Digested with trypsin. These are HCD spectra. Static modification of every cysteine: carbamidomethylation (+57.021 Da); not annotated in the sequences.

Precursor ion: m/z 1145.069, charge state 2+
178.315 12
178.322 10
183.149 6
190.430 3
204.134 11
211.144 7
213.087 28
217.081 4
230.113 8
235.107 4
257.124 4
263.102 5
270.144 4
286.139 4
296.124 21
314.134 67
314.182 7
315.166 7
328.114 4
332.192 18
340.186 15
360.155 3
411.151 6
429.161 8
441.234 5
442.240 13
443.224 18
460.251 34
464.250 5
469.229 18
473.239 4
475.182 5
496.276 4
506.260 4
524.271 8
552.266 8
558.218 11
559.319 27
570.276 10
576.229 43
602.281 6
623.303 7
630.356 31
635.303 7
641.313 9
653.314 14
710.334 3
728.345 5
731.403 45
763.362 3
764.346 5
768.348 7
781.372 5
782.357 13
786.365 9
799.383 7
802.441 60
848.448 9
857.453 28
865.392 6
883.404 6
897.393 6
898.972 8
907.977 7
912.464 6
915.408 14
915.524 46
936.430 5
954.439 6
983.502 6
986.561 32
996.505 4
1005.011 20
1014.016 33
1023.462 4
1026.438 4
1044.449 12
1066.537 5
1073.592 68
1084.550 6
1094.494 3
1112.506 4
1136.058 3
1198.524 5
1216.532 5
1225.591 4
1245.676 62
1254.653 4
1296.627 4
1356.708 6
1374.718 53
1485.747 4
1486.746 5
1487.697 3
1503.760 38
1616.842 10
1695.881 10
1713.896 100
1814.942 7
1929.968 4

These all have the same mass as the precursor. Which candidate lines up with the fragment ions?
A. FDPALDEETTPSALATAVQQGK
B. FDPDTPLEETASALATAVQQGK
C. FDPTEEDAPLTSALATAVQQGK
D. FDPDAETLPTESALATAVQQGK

Candidate B. Matched b and y fragment ions: 16 for A, 29 for B, 16 for C and 19 for D.

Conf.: 0.99
Interpreted peaks: 204.13 y2; 332.19 y3; 460.25 y4; 559.32 y5; 630.36 y6; 731.40 y7; 802.44 y8; 915.52 y9; 986.56 y10; 1073.59 y11; 1245.68 y13; 1374.72 y14; 1503.76 y15; 1616.84 y16; 1713.90 y17; 857.45 y17 2+; 1814.94 y18; 907.98 y18 2+; 1929.97 y19; 1014.02 y20 2+; 263.10 b2; 360.16 b3; 475.18 b4; 576.23 b5; 786.37 b7; 915.41 b8; 1044.45 b9; 1216.53 b11; 1487.70 b14; 314.18 y3-H2O; 315.17 y3-NH3; 442.24 y4-H2O; 443.22 y4-NH3; 1356.71 y14-H2O; 1485.75 y15-H2O; 1486.75 y15-NH3; 1695.88 y17-H2O; 848.45 y17-H2O 2+; 898.97 y18-H2O 2+; 1005.01 y20-H2O 2+; 558.22 b5-H2O; 768.35 b7-H2O; 897.39 b8-H2O; 1026.44 b9-H2O; 1198.52 b11-H2O; 235.11 a2; 1136.06 parent-H2O 2+; 183.15 int. PL-CO; 211.14 int. PL; 213.09 int. DP; 217.08 int. DT; 230.11 int. ASA; 257.12 int. QQ; 296.12 int. PDT-H2O; 314.13 int. PDT; 328.11 int. DPD; 340.19 int. PLE; 429.16 int. DPDT; 441.23 int. TPLE; 469.23 int. PLEE; 524.27 int. PDTPL; 570.28 int. PLEET; 641.31 int. PLEETA; 653.31 int. PDTPLE